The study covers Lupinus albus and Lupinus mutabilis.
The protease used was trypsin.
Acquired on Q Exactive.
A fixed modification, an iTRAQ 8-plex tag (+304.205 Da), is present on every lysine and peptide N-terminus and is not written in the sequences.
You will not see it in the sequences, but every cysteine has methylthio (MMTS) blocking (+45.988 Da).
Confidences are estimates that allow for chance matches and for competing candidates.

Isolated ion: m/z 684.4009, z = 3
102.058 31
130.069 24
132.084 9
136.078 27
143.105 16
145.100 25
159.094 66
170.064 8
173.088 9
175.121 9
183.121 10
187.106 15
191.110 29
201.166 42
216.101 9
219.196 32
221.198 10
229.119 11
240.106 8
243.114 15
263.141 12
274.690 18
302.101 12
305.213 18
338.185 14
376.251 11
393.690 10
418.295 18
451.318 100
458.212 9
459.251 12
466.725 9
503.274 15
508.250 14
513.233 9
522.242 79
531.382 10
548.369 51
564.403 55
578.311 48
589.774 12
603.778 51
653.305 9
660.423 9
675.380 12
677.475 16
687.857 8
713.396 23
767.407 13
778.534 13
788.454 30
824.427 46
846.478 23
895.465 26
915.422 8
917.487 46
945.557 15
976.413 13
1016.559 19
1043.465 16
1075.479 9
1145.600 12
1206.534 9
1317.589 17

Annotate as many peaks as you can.
451.318: y(1)
564.403: y(2)
778.534: y(4)
376.251: b(1)
578.311: b(3)
788.454: b(5)
917.487: b(6)
1016.559: b(7)
1145.600: b(8)
305.213: intact tag

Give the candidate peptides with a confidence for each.
ASDPLEVEQTLLK (secure, 99%)

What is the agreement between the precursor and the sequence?
The mass error is +1.8 ppm, as the calculated m/z is 684.3997.

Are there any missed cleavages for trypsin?
Missed sites: 0.

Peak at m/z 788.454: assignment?
Peak at m/z 788.454, assigned b(5): the first 5 residues (ASDPL), charge 1+.